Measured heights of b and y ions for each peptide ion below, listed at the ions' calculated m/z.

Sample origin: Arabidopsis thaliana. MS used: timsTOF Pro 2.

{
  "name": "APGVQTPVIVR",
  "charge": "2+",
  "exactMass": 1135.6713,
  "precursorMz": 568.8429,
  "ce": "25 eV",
  "Mz": [325.187, 453.246, 554.293, 583.393, 684.440, 750.414, 812.499, 863.499, 911.567, 962.567, 968.589, 1065.641],
  "y": [341, 233, 365, 373, 465, 277, 999, 417, 317, 156, 197, 209],
  "ann": ["b4", "b5", "b6", "y5", "y6", "b8", "y7", "b9", "y8", "b10", "y9", "y10"]
}

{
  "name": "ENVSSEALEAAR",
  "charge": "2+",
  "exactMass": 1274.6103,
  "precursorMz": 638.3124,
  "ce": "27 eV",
  "Mz": [244.093, 343.161, 446.236, 559.320, 630.357, 759.400, 846.432, 933.464, 959.432, 1032.532],
  "y": [527, 600, 371, 403, 660, 394, 220, 999, 133, 472],
  "ann": ["b2", "b3", "y4", "y5", "y6", "y7", "y8", "y9", "b9", "y10"]
}

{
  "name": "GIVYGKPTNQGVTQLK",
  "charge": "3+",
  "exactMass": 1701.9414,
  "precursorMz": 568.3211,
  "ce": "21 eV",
  "Mz": [270.181, 433.245, 489.303, 543.301, 588.372, 618.361, 635.859, 645.393, 717.391, 766.925, 816.461, 988.542, 1085.595],
  "y": [414, 749, 606, 835, 714, 464, 999, 371, 885, 814, 549, 328, 350],
  "ann": ["b3", "b4", "y4", "y10 2+", "y5", "b6", "y12 2+", "y6", "y13 2+", "y14 2+", "b8", "y9", "y10"]
}

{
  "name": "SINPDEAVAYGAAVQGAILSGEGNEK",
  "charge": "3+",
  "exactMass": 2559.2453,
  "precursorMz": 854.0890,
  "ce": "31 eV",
  "Mz": [276.155, 447.220, 601.804, 633.284, 720.316, 727.326, 826.394, 832.418, 833.400, 897.431, 946.484, 1060.495, 1074.543, 1117.516, 1188.553, 1202.601, 1259.590, 1443.744],
  "y": [948, 134, 700, 509, 604, 337, 446, 999, 726, 306, 764, 439, 509, 261, 452, 286, 745, 356],
  "ann": ["y2", "y4", "y12 2+", "y6", "y7", "b7", "b8", "y17 2+", "y8", "b9", "y9", "b10", "y11", "b11", "b12", "y12", "b13", "y15"]
}

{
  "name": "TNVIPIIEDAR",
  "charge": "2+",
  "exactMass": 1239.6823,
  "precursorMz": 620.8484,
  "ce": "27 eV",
  "Mz": [216.098, 315.166, 428.250, 490.226, 603.310, 638.387, 716.394, 813.446, 926.531, 1025.599],
  "y": [298, 654, 999, 431, 226, 327, 385, 830, 309, 79],
  "ann": ["b2", "b3", "b4", "y4", "y5", "b6", "y6", "y7", "y8", "y9"]
}

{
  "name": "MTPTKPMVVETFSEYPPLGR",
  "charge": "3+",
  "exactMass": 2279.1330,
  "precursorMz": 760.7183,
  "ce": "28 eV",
  "Mz": [270.169, 442.277, 459.738, 493.264, 539.330, 557.785, 583.796, 608.309, 648.317, 702.393, 725.359, 787.384, 831.436, 871.412, 886.453, 918.468, 1024.530, 1065.536, 1114.563, 1166.584, 1215.611, 1295.627],
  "y": [577, 448, 521, 999, 773, 619, 713, 423, 653, 482, 619, 248, 316, 269, 418, 444, 495, 307, 184, 43, 470, 230],
  "ann": ["y5 2+", "y4", "y8 2+", "b9 2+", "y5", "b10 2+", "y10 2+", "b11 2+", "y11 2+", "y6", "b13 2+", "b7", "y7", "b15 2+", "b8", "y8", "y18 2+", "y9", "b10", "y10", "b11", "y11"]
}

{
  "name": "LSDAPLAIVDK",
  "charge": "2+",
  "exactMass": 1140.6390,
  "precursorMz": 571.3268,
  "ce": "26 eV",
  "Mz": [316.150, 387.187, 545.329, 597.324, 658.413, 755.466, 826.503, 941.530, 1028.562],
  "y": [999, 894, 826, 586, 586, 886, 518, 992, 556],
  "ann": ["b3", "b4", "y5", "b6", "y6", "y7", "y8", "y9", "y10"]
}

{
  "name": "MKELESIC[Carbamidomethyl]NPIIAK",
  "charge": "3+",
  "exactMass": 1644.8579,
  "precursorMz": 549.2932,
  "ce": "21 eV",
  "Mz": [416.218, 541.371, 631.312, 655.414, 718.344, 757.916, 815.444, 831.428, 928.528],
  "y": [999, 889, 779, 979, 318, 629, 156, 350, 376],
  "ann": ["b7 2+", "y5", "b5", "y6", "b6", "y13 2+", "y7", "b7", "y8"]
}